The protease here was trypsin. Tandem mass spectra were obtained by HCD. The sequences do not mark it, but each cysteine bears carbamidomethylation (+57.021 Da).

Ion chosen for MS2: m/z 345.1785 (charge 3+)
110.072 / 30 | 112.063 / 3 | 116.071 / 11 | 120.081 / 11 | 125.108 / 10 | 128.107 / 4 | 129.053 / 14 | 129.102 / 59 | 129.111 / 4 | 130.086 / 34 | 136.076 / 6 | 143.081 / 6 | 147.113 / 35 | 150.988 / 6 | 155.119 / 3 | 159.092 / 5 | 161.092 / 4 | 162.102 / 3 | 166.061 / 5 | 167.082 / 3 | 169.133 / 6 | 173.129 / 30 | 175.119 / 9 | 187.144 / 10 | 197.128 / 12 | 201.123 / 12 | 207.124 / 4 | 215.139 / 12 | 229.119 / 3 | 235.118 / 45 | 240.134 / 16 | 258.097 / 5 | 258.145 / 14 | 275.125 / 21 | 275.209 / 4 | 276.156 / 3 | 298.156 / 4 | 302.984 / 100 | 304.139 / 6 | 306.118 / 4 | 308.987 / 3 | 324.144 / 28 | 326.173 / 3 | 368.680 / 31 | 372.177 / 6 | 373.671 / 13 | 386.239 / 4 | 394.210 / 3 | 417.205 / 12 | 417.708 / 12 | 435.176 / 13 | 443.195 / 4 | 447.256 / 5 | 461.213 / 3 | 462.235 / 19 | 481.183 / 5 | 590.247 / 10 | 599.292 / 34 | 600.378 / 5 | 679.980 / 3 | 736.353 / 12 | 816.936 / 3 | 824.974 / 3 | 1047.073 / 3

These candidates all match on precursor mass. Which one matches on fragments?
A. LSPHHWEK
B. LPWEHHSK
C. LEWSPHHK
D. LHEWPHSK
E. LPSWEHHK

A

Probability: 0.99
Peak labels:
110.072,imm. H
129.102,y1-H2O
130.086,y1-NH3
147.113,y1
159.092,imm. W
173.129,a2
201.123,b2
258.145,y2-H2O
276.156,y2
368.680,y5^2
372.177,int(PHH)
417.205,y6^2
417.708,y6^2 isotope
462.235,y3
590.247,int(HHWE)
599.292,y4
736.353,y5